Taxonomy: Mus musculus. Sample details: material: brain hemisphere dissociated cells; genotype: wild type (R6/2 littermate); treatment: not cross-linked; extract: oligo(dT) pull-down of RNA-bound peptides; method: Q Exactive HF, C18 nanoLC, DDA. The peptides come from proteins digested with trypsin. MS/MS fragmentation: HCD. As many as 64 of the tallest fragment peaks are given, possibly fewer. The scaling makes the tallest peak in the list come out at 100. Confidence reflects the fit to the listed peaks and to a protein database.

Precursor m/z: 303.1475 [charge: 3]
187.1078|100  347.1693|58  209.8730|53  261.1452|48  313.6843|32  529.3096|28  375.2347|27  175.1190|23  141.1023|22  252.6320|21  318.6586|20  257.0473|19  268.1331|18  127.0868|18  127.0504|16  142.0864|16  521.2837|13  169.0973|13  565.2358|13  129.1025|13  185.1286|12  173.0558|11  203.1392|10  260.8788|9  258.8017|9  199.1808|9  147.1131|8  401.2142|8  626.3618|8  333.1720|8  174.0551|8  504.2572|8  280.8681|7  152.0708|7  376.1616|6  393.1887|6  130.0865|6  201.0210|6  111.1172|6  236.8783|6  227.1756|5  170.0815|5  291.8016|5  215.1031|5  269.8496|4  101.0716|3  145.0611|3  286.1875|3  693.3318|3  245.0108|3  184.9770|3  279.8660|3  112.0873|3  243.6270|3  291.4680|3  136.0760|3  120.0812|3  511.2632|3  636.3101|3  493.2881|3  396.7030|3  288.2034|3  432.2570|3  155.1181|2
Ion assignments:
147.1131 → y1
521.2837 → y3
261.1452 → y3^2
636.3101 → y4
318.6586 → y4^2
693.3318 → y5
347.1693 → y5^2
396.7030 → y6^2
215.1031 → b2
129.1025 → y1-H2O
130.0865 → y1-NH3
286.1875 → y2-NH3
504.2572 → y3-NH3
252.6320 → y3-NH3^2
187.1078 → a2
112.0873 → imm. R-NH3
Putative peptide: DVGDW(diox)RK, high, 90%
Modified residues: dioxidation on W5
Elemental formula: C38H58N12O14
Calculated monoisotopic mass: 906.4195 Da
Intensity explained: 39%
Cleavages seen: 5 of 6
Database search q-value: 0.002
Protein match: Troponin I, fast skeletal muscle (Tnni2, P13412)
Order not fixed by the main ion series: W5-R6